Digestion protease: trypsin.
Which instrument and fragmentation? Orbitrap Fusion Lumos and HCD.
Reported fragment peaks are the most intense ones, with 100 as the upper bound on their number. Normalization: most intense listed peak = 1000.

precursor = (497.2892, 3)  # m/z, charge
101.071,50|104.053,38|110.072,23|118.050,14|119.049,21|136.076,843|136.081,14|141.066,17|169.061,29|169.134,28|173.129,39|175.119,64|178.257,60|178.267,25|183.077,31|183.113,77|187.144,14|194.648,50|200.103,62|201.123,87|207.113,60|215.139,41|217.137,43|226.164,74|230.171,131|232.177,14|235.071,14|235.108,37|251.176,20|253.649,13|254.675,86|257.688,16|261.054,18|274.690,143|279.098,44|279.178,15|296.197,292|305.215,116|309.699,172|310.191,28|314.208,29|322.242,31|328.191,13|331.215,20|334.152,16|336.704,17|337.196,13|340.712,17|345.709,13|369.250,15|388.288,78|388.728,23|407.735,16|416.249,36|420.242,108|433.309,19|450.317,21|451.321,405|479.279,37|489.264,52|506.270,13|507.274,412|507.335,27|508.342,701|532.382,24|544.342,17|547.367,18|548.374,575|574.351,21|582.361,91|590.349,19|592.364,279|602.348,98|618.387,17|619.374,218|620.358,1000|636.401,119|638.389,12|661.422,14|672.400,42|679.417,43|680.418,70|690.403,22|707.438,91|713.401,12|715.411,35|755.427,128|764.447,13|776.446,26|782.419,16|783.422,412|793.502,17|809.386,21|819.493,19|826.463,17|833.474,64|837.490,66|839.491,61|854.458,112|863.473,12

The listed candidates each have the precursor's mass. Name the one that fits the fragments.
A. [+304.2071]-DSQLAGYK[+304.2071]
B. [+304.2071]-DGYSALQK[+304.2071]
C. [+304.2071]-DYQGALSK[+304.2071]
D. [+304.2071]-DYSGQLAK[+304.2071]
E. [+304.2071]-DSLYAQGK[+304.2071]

E = [+304.2071]-DSLYAQGK[+304.2071].

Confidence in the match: very high
Ions assigned:
ion	m/z
immonium Q	101.071
immonium Y	136.076
SL-28 internal	173.129
SL-18 internal	183.113
AQ internal	200.103
SL internal	201.123
YA-28 internal	207.113
y1^2+	226.164
YA internal	235.108
y2^2+	254.675
tag ion	305.215
y3-17^2+	310.191
y4-17^2+	345.709
b1	420.242
y1-18	433.309
y1	451.321
a2	479.279
b2-18	489.264
b2	507.274
y2	508.342
a3	592.364
b3-18	602.348
y3-18	618.387
y3-17	619.374
b3	620.358
y3	636.401
y4	707.438
a4	755.427
b4	783.422
a5	826.463
b5	854.458